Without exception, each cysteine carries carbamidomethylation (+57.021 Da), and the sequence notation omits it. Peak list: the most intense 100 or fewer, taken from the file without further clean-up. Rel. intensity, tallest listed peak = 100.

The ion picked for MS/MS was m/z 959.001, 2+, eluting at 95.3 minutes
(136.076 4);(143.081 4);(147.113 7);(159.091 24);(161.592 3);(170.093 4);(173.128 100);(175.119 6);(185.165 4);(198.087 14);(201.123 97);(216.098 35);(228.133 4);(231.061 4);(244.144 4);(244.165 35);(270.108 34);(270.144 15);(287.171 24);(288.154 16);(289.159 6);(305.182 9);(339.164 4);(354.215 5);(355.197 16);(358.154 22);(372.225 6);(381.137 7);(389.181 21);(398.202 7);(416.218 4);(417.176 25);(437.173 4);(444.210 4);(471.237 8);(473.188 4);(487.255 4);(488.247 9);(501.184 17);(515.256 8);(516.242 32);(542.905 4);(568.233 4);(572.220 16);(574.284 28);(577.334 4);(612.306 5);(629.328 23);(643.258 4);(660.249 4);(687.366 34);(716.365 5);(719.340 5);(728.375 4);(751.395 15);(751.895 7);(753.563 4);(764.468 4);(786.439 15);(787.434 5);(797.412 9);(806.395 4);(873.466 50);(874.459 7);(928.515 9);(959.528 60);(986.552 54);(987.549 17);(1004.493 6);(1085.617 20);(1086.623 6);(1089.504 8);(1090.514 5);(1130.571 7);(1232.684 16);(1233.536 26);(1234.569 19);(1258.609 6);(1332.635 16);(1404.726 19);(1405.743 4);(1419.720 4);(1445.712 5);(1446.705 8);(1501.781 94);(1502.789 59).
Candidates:
1. SLSQPGDFVLSVLSDQPK 99%
Calculated monoisotopic mass: 1915.9891 Da; Explained intensity: 66%; Bond coverage: 15 of 17; Source protein: Tyrosine-protein phosphatase non-receptor type 6 (PTPN6, P29350); Position in protein: 138-155; Taxon: Homo sapiens; Precursor neutral mass: 1915.987 Da; Residues whose order the peaks leave open: S1-L2, G6-D7
Ions assigned: 173.128 [a2], 201.123 [b2], 1501.781 [y14], 1502.789 [y14 13C], 986.552 [y9], 873.466 [y8], 244.165 [y2], 216.098 [internal SQ], 687.366 [y6], 270.108 [internal PGD], 516.242 [internal PGDFV], 574.284 [y5], 417.176 [internal PGDF], 629.328 [internal PGDFVL], 1085.617 [y10], 1404.726 [y13], 987.549 [y9 13C], 288.154 [b3], 1232.684 [y11], 355.197 [y3-NH3], 786.439 [y7], 751.395 [y14²⁺], 270.144 [b3-H2O], 198.087 [internal SQ-H2O], 398.202 [b4-H2O], 751.895 [y14²⁺ 13C], 147.113 [y1], 289.159 [b3 13C], 1086.623 [y10 13C], 372.225 [y3], 354.215 [y3-H2O], 487.255 [y4], 444.210 [internal LSDQ], 416.218 [b4]

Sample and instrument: Organism of origin: Homo sapiens. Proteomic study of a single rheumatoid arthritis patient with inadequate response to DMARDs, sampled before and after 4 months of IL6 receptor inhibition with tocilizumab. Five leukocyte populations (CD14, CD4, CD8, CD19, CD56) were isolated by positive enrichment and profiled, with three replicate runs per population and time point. Sample conditions: clinical group: rheumatoid arthritis; material: CD4+ T cells; treatment: tocilizumab; time: 4 months; method: LC-MS/MS Q Exactive. Fragment ions were generated by HCD.